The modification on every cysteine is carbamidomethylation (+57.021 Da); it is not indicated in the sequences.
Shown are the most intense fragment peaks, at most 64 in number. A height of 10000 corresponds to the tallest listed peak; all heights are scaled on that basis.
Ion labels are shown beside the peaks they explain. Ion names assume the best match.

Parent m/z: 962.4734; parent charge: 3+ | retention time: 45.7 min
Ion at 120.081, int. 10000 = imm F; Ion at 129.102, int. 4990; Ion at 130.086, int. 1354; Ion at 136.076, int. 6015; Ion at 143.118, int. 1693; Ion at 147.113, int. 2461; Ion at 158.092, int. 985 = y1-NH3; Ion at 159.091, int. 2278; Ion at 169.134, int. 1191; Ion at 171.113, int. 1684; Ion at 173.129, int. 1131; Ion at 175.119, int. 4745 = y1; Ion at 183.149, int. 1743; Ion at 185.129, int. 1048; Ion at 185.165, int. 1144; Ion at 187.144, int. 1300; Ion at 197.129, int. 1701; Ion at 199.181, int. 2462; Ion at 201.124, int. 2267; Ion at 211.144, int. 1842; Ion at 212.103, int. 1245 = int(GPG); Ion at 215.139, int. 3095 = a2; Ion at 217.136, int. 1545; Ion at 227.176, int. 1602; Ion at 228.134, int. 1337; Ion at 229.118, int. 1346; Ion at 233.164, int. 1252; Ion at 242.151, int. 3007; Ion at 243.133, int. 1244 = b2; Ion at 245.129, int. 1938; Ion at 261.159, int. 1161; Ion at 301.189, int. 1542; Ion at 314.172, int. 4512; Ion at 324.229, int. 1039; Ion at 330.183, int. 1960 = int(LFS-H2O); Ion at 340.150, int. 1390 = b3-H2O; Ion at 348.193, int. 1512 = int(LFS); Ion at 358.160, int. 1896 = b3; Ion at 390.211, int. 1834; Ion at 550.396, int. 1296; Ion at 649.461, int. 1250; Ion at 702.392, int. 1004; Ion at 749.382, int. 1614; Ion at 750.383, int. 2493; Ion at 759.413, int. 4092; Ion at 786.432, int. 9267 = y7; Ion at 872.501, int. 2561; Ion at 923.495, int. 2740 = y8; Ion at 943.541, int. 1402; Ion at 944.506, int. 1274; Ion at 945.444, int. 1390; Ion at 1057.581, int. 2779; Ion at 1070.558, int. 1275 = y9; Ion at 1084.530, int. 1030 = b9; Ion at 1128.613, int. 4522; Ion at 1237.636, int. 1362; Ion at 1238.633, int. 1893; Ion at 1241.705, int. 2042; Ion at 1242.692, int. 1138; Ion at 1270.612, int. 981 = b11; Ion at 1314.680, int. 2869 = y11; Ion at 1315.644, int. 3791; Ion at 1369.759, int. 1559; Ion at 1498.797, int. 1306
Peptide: ELDLFSLHEEGPGFPFFHPNGMVIR
Estimated probability: 90%
Other possibilities: none found
Chemical formula: C135H193N33O36S; Precursor error: -0.8 ppm; Explained intensity: 32%; Cleavages seen: 9 of 24; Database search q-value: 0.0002

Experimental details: Proteolysis was carried out with trypsin. Instrument: Q Exactive HF, HCD.